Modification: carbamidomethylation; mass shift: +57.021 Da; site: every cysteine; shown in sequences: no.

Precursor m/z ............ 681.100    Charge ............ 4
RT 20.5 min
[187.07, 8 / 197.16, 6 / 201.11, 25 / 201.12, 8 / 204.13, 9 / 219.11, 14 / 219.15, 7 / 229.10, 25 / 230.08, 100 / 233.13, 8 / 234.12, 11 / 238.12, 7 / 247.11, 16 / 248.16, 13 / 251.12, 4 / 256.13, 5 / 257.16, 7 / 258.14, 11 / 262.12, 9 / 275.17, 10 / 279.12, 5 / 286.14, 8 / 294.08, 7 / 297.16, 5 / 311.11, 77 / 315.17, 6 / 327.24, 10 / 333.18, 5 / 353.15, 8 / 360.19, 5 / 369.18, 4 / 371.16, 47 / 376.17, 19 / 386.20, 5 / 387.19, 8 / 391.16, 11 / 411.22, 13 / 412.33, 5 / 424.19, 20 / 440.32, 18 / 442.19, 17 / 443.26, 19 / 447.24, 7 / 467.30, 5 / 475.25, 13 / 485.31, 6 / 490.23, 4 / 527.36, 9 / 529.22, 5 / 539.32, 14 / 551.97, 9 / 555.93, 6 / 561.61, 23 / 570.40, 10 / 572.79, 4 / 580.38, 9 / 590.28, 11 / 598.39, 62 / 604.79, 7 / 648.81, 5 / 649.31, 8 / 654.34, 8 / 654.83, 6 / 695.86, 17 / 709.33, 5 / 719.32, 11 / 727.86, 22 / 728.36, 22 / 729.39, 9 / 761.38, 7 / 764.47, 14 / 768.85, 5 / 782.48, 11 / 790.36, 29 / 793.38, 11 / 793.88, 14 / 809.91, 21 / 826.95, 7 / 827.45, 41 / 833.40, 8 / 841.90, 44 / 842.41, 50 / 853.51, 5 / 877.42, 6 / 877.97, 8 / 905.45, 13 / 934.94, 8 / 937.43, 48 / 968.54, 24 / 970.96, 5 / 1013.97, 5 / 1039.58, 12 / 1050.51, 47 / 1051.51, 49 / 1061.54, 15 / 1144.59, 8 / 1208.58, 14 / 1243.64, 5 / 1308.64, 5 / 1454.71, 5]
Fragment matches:
  238.12 internal-SAP-18
  248.16 y2
  256.13 internal-SAP
  327.24 b3
  371.16 internal-PSAD
  376.17 internal-PMF
  411.22 y3
  412.33 a4
  440.32 b4
  442.19 internal-PSADA
  527.36 b5
  539.32 y4
  561.61 y14(3+)
  570.40 a6
  572.79 y10-64(2+)
  580.38 b6-18
  598.39 b6
  604.79 y10(2+)
  654.34 y5
  695.86 y12-64(2+)
  727.86 y12(2+)
  728.36 b21(3+)
  761.38 y13-64(2+)
  764.47 b8-18
  782.48 b8
  793.38 y13(2+)
  793.88 y13(2+) isotope
  809.91 y14-64(2+)
  833.40 y14-17(2+)
  841.90 y14(2+)
  842.41 y14(2+) isotope
  853.51 b9
  877.42 y15(2+)
  905.45 y7
  934.94 y16(2+)
  968.54 b10
  1013.97 y18(2+)
  1039.58 b11
  1061.54 y9
  1208.58 y10
  1243.64 y11-64
  1454.71 y12
Top candidate: KVVISAPSADAPMFVM[Oxidation]GVNHDKYTK
Match confidence: 99%
Also possible: none
Formula: C121H193N31O36S2
Monoisotopic mass: 2720.3666 Da
Explained intensity: 44%
Protein match: Glyceraldehyde-3-phosphate dehydrogenase (Cthe_0137, A3DBP9)
Protein's organism: Acetivibrio thermocellus
Apparently also in the isolation window: YM[Oxidation]IFAEDAEQK, 2+, precursor 680.81. Ions: y2 275.17, b2 311.11, b3 424.19, y4 475.25, y5 590.28, y6 719.32, y7 790.36, y8 937.43, y9 1050.51

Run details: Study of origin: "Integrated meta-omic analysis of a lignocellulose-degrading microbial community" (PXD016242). The digesting enzyme was trypsin. Acquisition: HCD on Q Exactive.